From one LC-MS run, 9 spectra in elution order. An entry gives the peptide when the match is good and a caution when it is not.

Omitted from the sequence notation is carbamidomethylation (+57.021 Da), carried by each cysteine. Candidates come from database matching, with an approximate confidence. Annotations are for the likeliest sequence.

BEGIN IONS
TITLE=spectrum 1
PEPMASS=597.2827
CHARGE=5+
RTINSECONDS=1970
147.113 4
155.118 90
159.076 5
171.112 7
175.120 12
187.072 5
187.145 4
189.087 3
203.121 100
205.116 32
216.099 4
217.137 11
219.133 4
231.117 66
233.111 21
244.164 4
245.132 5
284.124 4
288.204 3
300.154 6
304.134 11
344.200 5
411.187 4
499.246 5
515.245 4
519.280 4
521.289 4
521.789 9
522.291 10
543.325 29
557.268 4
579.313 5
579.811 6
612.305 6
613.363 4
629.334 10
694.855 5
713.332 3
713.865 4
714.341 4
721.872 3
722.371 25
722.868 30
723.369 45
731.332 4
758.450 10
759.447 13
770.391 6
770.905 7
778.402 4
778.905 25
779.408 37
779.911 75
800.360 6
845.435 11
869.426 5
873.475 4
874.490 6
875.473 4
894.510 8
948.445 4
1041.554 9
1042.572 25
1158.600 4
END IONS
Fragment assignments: 175.120 = y1, 288.204 = y2, 770.391 = y12^2+, 869.426 = y14^2+, 612.305 = y15^3+, 557.268 = b5, 731.332 = b7, 713.332 = b7-H2O, 800.360 = b8-H2O
Top candidate: VDRADSSSEGGSPPTDYVTLHQEHELR (confidence 0.90)
Mods: none; Chemical formula: C124H192N38O48; Cleavages seen: 7 of 26; Precursor neutral mass: 2981.377 Da; Residues whose order the peaks leave open: V1-D5, S8-S12, P14-T15, D16-E25
Probable co-eluting peptide: VMLGETNPADSKPGTIR/3 at m/z 595.98, with 231.117 = b2, 344.200 = b3, 543.325 = y5, 758.450 = y7, 873.475 = y8

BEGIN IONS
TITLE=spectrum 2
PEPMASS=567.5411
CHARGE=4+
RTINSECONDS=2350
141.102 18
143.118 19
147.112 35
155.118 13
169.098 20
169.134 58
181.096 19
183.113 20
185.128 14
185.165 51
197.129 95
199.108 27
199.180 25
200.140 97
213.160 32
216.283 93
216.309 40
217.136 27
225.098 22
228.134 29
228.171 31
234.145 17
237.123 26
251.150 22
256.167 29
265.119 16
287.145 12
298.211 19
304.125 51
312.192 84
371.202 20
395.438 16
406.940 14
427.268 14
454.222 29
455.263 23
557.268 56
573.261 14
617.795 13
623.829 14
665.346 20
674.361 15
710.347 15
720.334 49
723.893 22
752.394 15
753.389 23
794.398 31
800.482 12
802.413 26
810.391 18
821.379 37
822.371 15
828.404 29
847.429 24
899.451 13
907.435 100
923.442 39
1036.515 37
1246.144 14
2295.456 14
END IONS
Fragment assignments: 147.112 = y1, 234.145 = y2, 371.202 = y3, 557.268 = y5, 720.334 = y6, 821.379 = y7, 899.451 = b8, 1036.515 = b9, 674.361 = b12^2+, 723.893 = b13^2+, 665.346 = b12-H2O^2+, 847.429 = b15-NH3^2+
Top candidate: RSLLQDDAHPTLVTYADHSK (confidence 0.90)
Mods: none; Chemical formula: C98H155N29O33; Cleavages seen: 9 of 19; Precursor neutral mass: 2266.135 Da; Residues whose order the peaks leave open: R1-A8, P10-L12, A16-D17

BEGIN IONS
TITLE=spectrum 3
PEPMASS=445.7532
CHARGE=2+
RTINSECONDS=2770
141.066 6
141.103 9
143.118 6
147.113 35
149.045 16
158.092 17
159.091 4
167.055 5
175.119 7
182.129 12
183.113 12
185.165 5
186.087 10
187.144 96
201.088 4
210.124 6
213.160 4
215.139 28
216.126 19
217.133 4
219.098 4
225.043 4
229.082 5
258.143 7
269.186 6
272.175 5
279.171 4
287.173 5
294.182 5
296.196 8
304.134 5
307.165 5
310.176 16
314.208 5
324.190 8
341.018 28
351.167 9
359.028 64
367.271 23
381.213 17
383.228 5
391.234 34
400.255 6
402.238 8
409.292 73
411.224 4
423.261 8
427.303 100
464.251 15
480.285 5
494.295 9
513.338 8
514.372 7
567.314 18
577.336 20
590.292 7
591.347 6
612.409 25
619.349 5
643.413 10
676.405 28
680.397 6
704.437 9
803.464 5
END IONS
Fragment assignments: 147.113 = y1, 294.182 = y2, 381.213 = y3, 494.295 = y4
Top candidate: DIPAISFK (confidence 0.90)
Mods: none; Chemical formula: C42H67N9O12; Cleavages seen: 4 of 7; Precursor neutral mass: 889.492 Da; Residues whose order the peaks leave open: D1-A4
Probable co-eluting peptide: TLVLLM(ox)GK/2 at m/z 445.77, with 215.139 = b2, 314.208 = b3, 351.167 = y3, 464.251 = y4, 577.336 = y5, 676.405 = y6

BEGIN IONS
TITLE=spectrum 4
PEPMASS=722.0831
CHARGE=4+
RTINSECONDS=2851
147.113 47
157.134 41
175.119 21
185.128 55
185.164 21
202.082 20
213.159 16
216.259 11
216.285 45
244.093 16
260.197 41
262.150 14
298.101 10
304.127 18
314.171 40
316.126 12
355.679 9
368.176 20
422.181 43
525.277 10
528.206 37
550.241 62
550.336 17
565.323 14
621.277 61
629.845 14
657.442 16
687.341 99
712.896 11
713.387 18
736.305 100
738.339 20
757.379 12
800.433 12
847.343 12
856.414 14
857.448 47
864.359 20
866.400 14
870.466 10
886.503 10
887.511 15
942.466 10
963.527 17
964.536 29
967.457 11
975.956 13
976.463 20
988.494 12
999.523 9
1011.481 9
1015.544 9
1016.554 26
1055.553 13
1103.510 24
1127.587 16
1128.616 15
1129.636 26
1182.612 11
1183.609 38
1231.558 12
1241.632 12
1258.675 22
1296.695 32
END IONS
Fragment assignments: 175.119 = y1, 262.150 = y2, 422.181 = y3, 550.241 = y4, 621.277 = y5, 736.305 = y6, 864.359 = y7, 368.176 = b3, 528.206 = b4, 738.339 = b6, 866.400 = b7, 967.457 = b8, 975.956 = b16^2+, 1011.481 = b17^2+, 847.343 = y7-NH3, 304.127 = b5-H2O^2+, 976.463 = b16^2+ 13C
Top candidate: MVHCPIQTQVQRELDDAQDAQCSR (confidence 0.99)
Mods: only the fixed ones; Chemical formula: C115H189N39O42S3; Cleavages seen: 13 of 23; Precursor neutral mass: 2884.303 Da; Residues whose order the peaks leave open: M1-H3, P5-I6, Q9-D16
Probable co-eluting peptide: VLQDMGLPTGAEGR/2 at m/z 722.36, with 213.159 = b2, 687.341 = y7, 857.448 = y9, 988.494 = y10, 1103.510 = y11

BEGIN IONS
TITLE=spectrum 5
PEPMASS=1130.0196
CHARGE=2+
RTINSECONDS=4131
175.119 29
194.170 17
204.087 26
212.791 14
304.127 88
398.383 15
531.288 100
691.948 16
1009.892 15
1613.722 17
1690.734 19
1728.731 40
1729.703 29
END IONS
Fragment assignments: 175.119 = y1, 531.288 = y5, 1613.722 = b13, 1728.731 = b14
Top candidate: FSTWTNSEFRDLEDGGLER (confidence 0.60)
Precursor neutral mass: 2258.025 Da

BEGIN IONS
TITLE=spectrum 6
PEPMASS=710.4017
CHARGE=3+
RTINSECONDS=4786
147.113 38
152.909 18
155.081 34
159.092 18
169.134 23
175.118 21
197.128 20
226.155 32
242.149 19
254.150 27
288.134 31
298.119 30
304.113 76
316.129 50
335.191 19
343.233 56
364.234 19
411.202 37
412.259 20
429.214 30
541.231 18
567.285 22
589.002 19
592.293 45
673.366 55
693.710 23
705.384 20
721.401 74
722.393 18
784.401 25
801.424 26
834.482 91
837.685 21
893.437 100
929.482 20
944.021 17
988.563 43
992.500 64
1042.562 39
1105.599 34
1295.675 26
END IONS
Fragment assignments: 147.113 = y1, 343.233 = y3, 673.366 = y6, 801.424 = y7, 929.482 = y8, 1042.562 = y9, 364.234 = b3, 721.401 = b7, 834.482 = b8, 988.563 = b10, 784.401 = y7-NH3, 254.150 = int PGV
Top candidate: LHLSGVNLPGVLQQGCLPVK (confidence 0.99)
Mods: only the fixed ones; Chemical formula: C95H161N27O26S; Cleavages seen: 10 of 19; Precursor neutral mass: 2128.183 Da; Residues whose order the peaks leave open: L1-L3, S4-N7, P9-G10, G15-L17, P18-V19
Probable co-eluting peptide: EWLVGMLGAESTK/2 at m/z 710.86, with 316.129 = b2, 335.191 = y3, 429.214 = b3, 592.293 = y6, 893.437 = y9, 992.500 = y10

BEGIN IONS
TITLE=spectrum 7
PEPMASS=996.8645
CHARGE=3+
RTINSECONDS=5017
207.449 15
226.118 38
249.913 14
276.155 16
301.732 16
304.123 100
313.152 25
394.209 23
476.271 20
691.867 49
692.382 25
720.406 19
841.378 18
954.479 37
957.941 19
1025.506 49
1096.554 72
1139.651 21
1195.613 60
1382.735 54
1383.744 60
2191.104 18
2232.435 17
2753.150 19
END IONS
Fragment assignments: 276.155 = y2, 476.271 = y4, 841.378 = y7, 954.479 = y8, 1025.506 = y9, 1096.554 = y10, 1195.613 = y11, 1139.651 = b10, 1382.735 = b13, 691.867 = b13^2+, 226.118 = int PQ, 313.152 = int PQS, 1383.744 = b13 13C
Top candidate: ILQHVLQHAVAGDPQSVVAAIDSYSLEK (confidence 0.90)
Mods: none; Chemical formula: C133H214N36O42; Cleavages seen: 9 of 27; Precursor neutral mass: 2987.572 Da; Residues whose order the peaks leave open: I1-V10, A11-D13, P14-V17, D22-Y24, S25-L26, E27-K28

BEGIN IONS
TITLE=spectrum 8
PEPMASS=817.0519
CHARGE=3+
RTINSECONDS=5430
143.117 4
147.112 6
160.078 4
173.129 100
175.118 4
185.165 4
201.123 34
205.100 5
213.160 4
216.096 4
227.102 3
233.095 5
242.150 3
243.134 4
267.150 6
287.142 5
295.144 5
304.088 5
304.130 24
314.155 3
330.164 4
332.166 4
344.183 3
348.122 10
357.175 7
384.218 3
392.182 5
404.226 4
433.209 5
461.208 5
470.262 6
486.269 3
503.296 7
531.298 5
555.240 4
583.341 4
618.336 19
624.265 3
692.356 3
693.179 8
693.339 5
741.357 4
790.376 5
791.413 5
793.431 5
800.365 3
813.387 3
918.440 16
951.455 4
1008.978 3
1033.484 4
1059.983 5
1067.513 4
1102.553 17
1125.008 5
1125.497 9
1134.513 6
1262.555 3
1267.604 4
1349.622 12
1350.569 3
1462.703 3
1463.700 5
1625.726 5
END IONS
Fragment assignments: 147.112 = y1, 618.336 = y4, 790.376 = y6, 918.440 = y8, 1033.484 = y9, 1134.513 = y10, 1262.555 = y11, 1349.622 = y12, 1462.703 = y13, 1625.726 = y14, 813.387 = y14^2+, 951.455 = y16^2+, 1008.978 = y17^2+, 1125.008 = y19^2+, 201.123 = b2, 332.166 = b3, 433.209 = b4, 314.155 = b3-H2O, 173.129 = a2, 205.100 = int MT-CO, 216.096 = int SQ, 233.095 = int MT, 330.164 = int TDL, 348.122 = int MTD, 392.182 = int DLY, 461.208 = int IMTD, 555.240 = int DLYY, 1463.700 = y13 13C
Top candidate: SIMTDLYYLSQTDGAGDWREK (confidence 0.99)
Mods: none; Chemical formula: C107H161N27O37S; Cleavages seen: 14 of 20; Precursor neutral mass: 2448.134 Da; Residues whose order the peaks leave open: S1-I2, L6-Y7, G14-A15, G16-D17, W18-E20

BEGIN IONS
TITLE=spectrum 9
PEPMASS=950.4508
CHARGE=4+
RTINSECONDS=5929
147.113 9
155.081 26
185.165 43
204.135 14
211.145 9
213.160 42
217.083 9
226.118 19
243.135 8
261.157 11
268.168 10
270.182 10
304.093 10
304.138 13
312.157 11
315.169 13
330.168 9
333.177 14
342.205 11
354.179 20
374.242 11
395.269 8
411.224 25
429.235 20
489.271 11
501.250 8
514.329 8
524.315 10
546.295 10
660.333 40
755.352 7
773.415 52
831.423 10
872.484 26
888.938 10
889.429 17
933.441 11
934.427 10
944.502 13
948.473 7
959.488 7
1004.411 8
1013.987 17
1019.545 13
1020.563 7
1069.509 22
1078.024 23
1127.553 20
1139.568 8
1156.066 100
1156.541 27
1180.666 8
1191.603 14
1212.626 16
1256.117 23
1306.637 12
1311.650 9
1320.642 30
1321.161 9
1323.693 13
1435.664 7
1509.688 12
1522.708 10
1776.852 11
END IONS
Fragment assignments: 147.113 = y1, 204.135 = y2, 333.177 = y3, 546.295 = y5, 660.333 = y6, 773.415 = y7, 872.484 = y8, 1019.545 = y9, 1191.603 = y11, 1306.637 = y12, 1435.664 = y13, 1522.708 = y14, 155.081 = b2, 268.168 = b3, 1776.852 = b17, 888.938 = b17^2+, 315.169 = y3-H2O, 342.205 = int VLE, 354.179 = int PQQ, 489.271 = int EFVL, 501.250 = int PQQF
Top candidate: GPLPGVEFVLEHDGEEAPQQFSEDGDFVINNVEGK (confidence 0.90)
Mods: none; Chemical formula: C168H248N42O59; Cleavages seen: 15 of 34; Precursor neutral mass: 3797.774 Da; Residues whose order the peaks leave open: G1-P2, P4-A17, P18-F21, G25-D26, N31-V32

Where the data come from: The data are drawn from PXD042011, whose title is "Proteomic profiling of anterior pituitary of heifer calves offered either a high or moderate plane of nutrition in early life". Material from Bos taurus was analysed. The study asks how an enhanced plane of nutrition in early life affects the anterior pituitary proteome of heifer calves. Calves were fed a high or moderate plane of nutrition from 3 to 21 weeks of age. Anterior pituitary tissue was then harvested for label-free proteomics. Conditions of this sample: material: anterior pituitary; time: 21 weeks of age. The protein sample was treated with trypsin for digestion. The fragmentation method was HCD, and the measurements were made on Q Exactive HF.